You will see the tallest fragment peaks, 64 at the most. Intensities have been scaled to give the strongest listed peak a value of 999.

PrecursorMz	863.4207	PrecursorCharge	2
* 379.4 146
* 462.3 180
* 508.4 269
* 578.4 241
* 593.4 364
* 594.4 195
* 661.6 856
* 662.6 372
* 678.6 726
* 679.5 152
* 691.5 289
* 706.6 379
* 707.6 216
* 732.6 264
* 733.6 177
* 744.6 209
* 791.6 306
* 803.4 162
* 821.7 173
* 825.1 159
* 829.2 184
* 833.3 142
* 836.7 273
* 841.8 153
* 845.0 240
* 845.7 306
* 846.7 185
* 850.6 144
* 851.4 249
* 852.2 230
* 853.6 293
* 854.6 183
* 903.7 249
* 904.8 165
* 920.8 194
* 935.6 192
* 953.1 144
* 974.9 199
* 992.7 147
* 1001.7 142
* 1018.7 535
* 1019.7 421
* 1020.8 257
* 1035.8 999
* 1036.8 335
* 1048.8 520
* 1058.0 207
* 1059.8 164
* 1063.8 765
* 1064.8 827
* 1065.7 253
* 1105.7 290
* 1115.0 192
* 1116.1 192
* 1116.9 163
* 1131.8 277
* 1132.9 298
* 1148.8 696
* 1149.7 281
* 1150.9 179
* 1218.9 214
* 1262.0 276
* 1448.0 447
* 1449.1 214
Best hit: M(ox)MWLIDELGIEGFR
Estimated probability: 50%
Competing matches: MM(ox)WLIDELGIEGFR [45%]
Too few site-determining ions to place the modification firmly.
Neutral mass: 1724.827 Da
Assigned peaks under the best match: y3 at 379.4 | y4 at 508.4 | b4 at 578.4 | y6-NH3 at 661.6 | y6-NH3 iso1 at 662.6 | y6 at 678.6 | y6 iso1 at 679.5 | b5 at 691.5 | y7 at 791.6 | y8 at 920.8 | b7 at 935.6 | y9 at 1035.8 | y9 iso1 at 1036.8 | b8 at 1048.8 | b9 at 1105.7 | y10 at 1148.8 | y10 iso1 at 1149.7 | b10 at 1218.9 | y11 at 1262.0 | y12 at 1448.0 | y12 iso1 at 1449.1

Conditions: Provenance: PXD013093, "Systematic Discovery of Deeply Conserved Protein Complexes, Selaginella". Species sampled: Selaginella moellendorffii. Sample details: run type: fraction series; material: green tissue; extract: native protein extract, size exclusion chromatography; fraction: SEC fraction 26. Proteolytic enzyme: trypsin. Run on Orbitrap Fusion Lumos. The fragment scans are low resolution (about ±0.5 m/z).